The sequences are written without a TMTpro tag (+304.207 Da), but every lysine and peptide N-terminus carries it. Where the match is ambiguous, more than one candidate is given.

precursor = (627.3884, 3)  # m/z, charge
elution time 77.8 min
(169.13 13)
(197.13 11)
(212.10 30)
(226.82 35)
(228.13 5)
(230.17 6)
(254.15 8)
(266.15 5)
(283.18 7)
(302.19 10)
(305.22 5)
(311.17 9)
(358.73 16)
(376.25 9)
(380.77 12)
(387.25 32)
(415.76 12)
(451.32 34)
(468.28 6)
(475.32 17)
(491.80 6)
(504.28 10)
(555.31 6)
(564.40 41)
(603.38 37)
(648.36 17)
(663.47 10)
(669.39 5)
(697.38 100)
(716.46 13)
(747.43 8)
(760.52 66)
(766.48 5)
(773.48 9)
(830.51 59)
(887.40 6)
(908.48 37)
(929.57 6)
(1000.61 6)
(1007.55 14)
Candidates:
1) YSAAPNVIPVIK, secure, 99%
Mods: only the fixed ones; Error: +0.3 ppm; Share of listed intensity explained: 54%; Cleavages seen: 9 of 11; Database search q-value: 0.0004; Protein: DNA-binding protein (Bd0908, Q6MPE7); Neutral mass: 1879.143 Da
Identified fragments:
internal PV-CO	169.13
internal PV	197.13
internal PN	212.10
intact tag	305.22
internal PNV	311.17
y4 2+	380.77
y1	451.32
b1	468.28
b2	555.31
y2	564.40
y3	663.47
a4	669.39
b4	697.38
y4	760.52
b6	908.48
b7	1007.55

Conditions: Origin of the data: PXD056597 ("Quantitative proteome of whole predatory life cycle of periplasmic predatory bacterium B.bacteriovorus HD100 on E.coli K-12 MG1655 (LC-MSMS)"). The sample comes from Bdellovibrio bacteriovorus HD100. Conditions of this sample: strain: HD100 and K-12 MG1655; material: cell pellet; genotype: wild type; medium: Ca/HEPES buffer. The protease here was trypsin. For these measurements the instrument was Orbitrap Fusion Lumos.